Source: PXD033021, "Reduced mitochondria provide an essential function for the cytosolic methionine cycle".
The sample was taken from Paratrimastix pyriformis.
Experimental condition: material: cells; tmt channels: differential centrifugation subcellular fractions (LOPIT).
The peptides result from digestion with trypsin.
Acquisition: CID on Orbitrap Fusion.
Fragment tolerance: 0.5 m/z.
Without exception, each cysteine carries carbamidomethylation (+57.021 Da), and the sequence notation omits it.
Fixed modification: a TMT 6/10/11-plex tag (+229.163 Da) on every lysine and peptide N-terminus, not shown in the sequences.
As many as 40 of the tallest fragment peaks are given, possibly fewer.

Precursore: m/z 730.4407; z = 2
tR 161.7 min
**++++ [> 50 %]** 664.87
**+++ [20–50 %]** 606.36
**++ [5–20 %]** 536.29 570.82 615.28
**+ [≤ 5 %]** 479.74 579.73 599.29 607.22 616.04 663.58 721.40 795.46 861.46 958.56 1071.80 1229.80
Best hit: IGAGAPVYLSAVL
Probability correct: 90%
Intensity explained: 6% | Cleavages seen: 5 of 12 | Neutral mass: 1458.867 Da | Termini: one end was not made by the enzyme | Residues the ladder does not order: I1-A5, P6-V7, S10-A11, V12-L13
Assignments: 599.29 is b5+ | 795.46 is b7+ | 958.56 is b8+ | 1071.80 is b9+ | 1229.80 is b11+